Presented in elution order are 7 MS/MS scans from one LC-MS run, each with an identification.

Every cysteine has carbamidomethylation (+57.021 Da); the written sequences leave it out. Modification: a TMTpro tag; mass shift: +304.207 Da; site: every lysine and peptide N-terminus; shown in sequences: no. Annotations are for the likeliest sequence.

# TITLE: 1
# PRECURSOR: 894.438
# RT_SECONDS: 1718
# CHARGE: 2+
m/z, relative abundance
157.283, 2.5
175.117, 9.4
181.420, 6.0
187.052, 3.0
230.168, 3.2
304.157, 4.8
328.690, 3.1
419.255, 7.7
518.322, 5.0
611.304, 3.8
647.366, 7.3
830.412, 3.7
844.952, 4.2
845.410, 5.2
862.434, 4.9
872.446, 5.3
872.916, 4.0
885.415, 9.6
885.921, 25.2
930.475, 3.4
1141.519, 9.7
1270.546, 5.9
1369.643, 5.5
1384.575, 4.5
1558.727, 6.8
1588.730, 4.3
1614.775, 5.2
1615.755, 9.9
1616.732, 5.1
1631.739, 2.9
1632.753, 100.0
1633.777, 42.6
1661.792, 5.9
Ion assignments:
175.117  y1
1141.519  y10
1270.546  y11
1369.643  y12
419.255  b1
518.322  b2
647.366  b3
885.921  p-NH3 2+
Top candidate: NVESTNSNAYTQR (prob. 0.90)
Taxon: Homo sapiens; Stretches of unproven order: S4-Q12

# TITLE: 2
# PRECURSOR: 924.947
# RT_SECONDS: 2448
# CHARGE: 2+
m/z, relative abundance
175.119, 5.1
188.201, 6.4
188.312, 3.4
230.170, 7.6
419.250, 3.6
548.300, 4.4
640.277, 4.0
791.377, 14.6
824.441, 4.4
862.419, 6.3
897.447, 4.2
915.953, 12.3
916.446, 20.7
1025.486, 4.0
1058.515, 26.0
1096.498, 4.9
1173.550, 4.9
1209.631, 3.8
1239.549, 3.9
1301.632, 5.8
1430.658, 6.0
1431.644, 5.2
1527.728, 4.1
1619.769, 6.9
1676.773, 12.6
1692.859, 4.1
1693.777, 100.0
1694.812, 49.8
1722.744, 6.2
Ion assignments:
175.119  y1
824.441  y7
1058.515  y9
1173.550  y10
1301.632  y11
1430.658  y12
419.250  b1
548.300  b2
791.377  b4
862.419  b5
1025.486  b6
1209.631  b8
915.953  p-H2O 2+
916.446  p-NH3 2+
Top candidate: NEQDAYAINSYTR (prob. 0.99)
Taxon: Homo sapiens; Stretches of unproven order: A7-I8, N9-T12

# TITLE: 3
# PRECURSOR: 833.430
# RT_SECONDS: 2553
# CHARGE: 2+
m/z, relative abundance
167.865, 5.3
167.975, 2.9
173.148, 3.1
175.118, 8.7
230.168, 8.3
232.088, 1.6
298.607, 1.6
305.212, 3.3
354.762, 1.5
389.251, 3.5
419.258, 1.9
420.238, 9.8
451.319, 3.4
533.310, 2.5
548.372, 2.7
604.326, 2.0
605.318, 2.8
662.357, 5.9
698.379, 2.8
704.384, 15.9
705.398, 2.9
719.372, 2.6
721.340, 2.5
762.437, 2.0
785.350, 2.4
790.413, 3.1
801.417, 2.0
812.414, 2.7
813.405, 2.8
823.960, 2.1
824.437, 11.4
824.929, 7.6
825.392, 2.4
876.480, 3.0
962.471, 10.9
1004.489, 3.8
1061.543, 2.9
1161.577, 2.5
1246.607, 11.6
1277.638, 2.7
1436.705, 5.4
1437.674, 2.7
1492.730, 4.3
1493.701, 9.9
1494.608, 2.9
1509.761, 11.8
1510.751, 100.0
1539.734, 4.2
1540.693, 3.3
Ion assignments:
175.118  y1
389.251  y3
605.318  y5
704.384  y6
1004.489  y9
1246.607  y11
420.238  b1
533.310  b2
662.357  b3
790.413  b4
962.471  b6
1061.543  b7
1277.638  b9
801.417  y7-H2O
824.437  p-H2O 2+
824.929  p-NH3 2+
305.212  intact tag
Top candidate: DLEQGDVSETIR (prob. 0.99)
Stretches of unproven order: G5-D6, S8-E9, T10-I11

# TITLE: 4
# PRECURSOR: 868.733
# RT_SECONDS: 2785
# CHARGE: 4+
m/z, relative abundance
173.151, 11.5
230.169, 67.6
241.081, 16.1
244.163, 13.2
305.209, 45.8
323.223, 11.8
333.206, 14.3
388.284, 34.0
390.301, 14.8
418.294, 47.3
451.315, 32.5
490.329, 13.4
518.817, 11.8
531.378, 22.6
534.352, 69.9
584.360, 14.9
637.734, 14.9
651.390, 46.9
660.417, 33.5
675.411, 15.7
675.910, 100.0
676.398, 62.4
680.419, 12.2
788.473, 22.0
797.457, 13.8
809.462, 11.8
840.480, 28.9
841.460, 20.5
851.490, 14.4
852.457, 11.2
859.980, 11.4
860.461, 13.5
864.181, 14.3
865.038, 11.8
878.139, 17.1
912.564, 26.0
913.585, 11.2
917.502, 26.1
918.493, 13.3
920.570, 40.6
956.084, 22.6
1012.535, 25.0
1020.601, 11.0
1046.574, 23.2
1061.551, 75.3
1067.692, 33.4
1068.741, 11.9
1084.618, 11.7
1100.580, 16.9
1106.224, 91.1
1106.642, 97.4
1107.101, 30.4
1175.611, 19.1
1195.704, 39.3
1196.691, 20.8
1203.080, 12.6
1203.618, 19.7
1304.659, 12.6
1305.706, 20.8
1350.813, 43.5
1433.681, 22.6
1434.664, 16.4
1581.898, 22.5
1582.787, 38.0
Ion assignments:
451.315  y1
1067.692  y4
534.352  y4 2+
1350.813  y7
675.910  y7 2+
920.570  y9 2+
956.084  y10 2+
637.734  y10 3+
680.419  y11 3+
1084.618  y12 2+
809.462  y14 3+
852.457  y15 3+
418.294  b1
531.378  b2
660.417  b3
788.473  b4
917.502  b5
1046.574  b6
1175.611  b7
1304.659  b8
1433.681  b9
1061.551  b13 2+
390.301  a1
305.209  intact tag
Top candidate: ILEQEEEEEQAGKPGEPSKK (prob. 0.99)
Taxon: Homo sapiens; Stretches of unproven order: G12-K13, P14-E16, P17-K19

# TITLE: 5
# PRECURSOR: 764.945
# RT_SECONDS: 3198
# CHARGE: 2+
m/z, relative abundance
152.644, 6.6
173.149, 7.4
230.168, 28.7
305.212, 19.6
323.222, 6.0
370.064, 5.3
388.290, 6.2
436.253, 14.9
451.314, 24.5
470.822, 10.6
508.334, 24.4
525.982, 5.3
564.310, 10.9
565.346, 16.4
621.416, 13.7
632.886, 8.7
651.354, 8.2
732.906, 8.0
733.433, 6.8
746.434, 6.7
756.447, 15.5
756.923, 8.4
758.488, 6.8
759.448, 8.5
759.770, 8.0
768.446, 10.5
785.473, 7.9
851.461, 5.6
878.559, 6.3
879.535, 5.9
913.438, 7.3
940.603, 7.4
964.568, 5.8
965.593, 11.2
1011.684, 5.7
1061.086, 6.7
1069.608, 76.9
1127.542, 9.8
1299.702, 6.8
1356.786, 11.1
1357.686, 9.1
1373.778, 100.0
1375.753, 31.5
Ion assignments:
451.314  y1
878.559  y5
965.593  y6
436.253  b1
564.310  b2
851.461  b5
756.447  p-NH3 2+
305.212  intact tag
Top candidate: MQSLSLNK (prob. 0.99)
Stretches of unproven order: L4-S5, L6-N7

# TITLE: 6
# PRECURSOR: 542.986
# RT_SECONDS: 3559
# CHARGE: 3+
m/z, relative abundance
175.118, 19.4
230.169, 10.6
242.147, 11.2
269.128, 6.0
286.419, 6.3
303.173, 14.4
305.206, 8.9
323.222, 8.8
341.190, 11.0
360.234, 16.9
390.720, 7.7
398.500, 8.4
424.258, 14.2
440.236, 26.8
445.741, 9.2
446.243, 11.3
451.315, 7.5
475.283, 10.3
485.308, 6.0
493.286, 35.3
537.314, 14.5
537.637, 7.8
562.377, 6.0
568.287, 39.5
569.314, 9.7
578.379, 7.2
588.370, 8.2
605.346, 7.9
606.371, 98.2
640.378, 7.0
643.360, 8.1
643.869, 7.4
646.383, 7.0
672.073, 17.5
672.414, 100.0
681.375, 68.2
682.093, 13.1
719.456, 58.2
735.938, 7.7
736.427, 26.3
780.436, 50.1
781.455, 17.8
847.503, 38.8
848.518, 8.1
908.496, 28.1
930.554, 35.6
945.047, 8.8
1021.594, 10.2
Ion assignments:
175.118  y1
303.173  y2
440.236  y3
568.287  y4
681.375  y5
341.190  y5 2+
780.436  y6
390.720  y6 2+
908.496  y7
1021.594  y8
493.286  b2
606.371  b3
719.456  b4
847.503  b5
446.243  y7-NH3 2+
475.283  b2-H2O
588.370  b3-H2O
578.379  a3
537.314  p-NH3 3+
242.147  int. LQ
Top candidate: STLLQVLQHQR (prob. 0.99)
Taxon: Homo sapiens; Stretches of unproven order: S1-T2

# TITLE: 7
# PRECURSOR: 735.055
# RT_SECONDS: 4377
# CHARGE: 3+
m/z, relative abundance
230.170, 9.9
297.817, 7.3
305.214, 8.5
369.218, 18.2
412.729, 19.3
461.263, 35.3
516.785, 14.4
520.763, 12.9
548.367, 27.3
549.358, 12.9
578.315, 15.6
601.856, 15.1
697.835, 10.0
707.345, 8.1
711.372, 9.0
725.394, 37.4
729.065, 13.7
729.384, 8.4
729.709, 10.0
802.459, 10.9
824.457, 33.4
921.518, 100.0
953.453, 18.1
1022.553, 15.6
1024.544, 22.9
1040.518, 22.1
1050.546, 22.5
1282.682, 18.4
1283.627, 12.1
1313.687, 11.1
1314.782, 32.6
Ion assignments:
369.218  y6 2+
412.729  y7 2+
921.518  y8
461.263  y8 2+
1050.546  y9
578.315  b2
725.394  b3
824.457  b4
1040.518  b6
1282.682  b8
516.785  y9-H2O 2+
729.065  p-H2O 3+
729.384  p-NH3 3+
305.214  intact tag
Top candidate: WSFVESLEPSHVVQVR (prob. 0.90)
Taxon: Homo sapiens; Stretches of unproven order: W1-S2, E5-S6, H11-R16

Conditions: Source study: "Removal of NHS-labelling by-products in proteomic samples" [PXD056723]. Species listed for the study: Homo sapiens and Bos taurus. Sample details: strain: Expi293; material: cell line tryptic peptides; treatment: Tris quench. Protein cleavage by trypsin. Fragmentation was carried out by HCD, with Orbitrap Ascend as the instrument.